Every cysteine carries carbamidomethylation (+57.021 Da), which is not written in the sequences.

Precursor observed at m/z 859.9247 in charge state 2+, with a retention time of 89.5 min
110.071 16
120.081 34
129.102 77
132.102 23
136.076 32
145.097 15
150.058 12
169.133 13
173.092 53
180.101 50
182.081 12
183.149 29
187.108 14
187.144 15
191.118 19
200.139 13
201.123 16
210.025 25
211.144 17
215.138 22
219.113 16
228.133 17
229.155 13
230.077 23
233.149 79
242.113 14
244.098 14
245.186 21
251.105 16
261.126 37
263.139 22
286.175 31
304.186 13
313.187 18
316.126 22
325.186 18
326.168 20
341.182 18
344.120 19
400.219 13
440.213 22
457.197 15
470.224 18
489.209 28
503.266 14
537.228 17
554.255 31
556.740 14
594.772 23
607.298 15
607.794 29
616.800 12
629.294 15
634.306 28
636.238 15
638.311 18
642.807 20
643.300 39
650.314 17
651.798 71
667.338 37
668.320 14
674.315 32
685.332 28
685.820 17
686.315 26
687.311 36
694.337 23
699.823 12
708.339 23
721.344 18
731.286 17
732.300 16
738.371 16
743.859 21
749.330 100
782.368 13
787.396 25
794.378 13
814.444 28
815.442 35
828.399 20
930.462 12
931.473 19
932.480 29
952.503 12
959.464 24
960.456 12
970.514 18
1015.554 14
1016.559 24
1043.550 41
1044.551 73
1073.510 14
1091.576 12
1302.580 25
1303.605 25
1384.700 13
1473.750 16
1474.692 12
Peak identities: 132.102: y1, 233.149: y2, 304.186: y3, 970.514: y9, 261.126: b2, 503.266: b4, 634.306: b5, 749.330: b6, 959.464: b8, 1073.510: b9, 594.772: b10++, 1302.580: b11, 651.798: b11++, 708.339: b12++, 743.859: b13++, 794.378: b14++, 215.138: y2-H2O, 286.175: y3-H2O, 952.503: y9-H2O, 721.344: y13-NH3++, 685.332: b6-CH4SO, 732.300: b6-NH3, 699.823: b12-NH3++, 931.473: a8, 325.186: int. PLN, 326.168: int. DPL, 344.120: int. NDN, 400.219: int. NIAT, 440.213: int. DPLN, 489.209: int. KNMD, 554.255: int. PLNDN, 667.338: int. PLNDNI
Candidate: LM(+15.99)KNMDPLNDNIATL, 0.98
PTMs: oxidation on M2; Theoretical neutral mass: 1717.8379 Da; Mass error: -1.8 ppm; Share of listed intensity explained: 37%; Bond coverage: 11 of 14; Species: Homo sapiens

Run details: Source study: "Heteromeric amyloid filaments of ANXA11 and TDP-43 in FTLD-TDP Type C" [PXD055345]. The sample was taken from Homo sapiens. Recorded for this sample: material: prefrontal cortex, sarkosyl-insoluble filament extract; clinical group: FTLD-TDP type C; extract: sarkosyl-insoluble, chymotrypsin digest; fraction: 4. Protein cleavage by chymotrypsin. Acquired on Q Exactive Plus with HCD.